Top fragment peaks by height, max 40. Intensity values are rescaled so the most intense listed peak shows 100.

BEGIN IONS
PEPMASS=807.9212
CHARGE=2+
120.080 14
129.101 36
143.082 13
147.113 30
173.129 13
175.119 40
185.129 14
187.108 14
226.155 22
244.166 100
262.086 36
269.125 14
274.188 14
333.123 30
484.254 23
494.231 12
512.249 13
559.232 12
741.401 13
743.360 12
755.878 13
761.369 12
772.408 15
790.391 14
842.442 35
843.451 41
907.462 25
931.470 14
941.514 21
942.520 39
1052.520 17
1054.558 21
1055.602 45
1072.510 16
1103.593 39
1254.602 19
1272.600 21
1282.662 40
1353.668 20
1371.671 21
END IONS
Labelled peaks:
y1	147.113
y2	244.166
y10	1103.593
b2	187.108
b5	512.249
b9	907.462
b12	1272.600
b13	1371.671
y1-H2O	129.101
y2-H2O	226.155
b5-H2O	494.231
b12-H2O	1254.602
b13-H2O	1353.668
a5	484.254
imm(F)	120.080
Possible peptides:
* SVTSHPGQIFMSVPK 90%
Precursor error: +2.7 ppm | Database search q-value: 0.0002 | Observed mass: 1613.828 Da

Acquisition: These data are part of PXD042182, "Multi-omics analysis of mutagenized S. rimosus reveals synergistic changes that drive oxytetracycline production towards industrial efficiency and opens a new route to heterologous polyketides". Sample from Streptomyces rimosus subsp. rimosus. Conditions of this sample: material: cells. Digestion enzyme: trypsin. Instrument | Q Exactive HF. Multiply charged fragments may be listed at their singly charged m/z, since the data were charge-deconvoluted.